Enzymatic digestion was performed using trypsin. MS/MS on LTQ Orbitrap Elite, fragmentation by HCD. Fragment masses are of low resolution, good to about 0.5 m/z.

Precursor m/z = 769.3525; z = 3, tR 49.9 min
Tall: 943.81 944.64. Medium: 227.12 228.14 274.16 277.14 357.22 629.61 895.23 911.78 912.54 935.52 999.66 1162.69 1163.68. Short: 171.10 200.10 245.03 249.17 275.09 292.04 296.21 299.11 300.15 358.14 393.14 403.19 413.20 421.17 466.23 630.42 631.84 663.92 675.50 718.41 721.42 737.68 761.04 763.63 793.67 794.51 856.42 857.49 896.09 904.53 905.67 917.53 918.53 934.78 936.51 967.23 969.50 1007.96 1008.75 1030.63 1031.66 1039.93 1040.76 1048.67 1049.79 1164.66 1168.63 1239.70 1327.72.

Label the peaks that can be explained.
* 466.23 = y4
* 856.42 = y8
* 969.50 = y9 +I
* 1163.68 = y11 +GH
* 663.92 = y12^2 +Y
* 737.68 = y13^2 +F
* 895.23 = y16^2 +SDL
* 943.81 = y17^2 +P
* 629.61 = y17^3
* 1007.96 = y18^2 +E
* 292.04 = b3 +GSF
* 421.17 = b4 +E
* 200.10 = y2-18
* 274.16 = b3-18
* 403.19 = b4-18
* 911.78 = b17-18^2
* 763.63 = precursor-18^3
* 857.49 = y8+i
* 1164.66 = y11+i

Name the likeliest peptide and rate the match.
GSFEPSDLFYGHIAGM(ox)DTFAK
Confidence in the match: 0.99

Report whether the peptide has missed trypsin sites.
None were missed.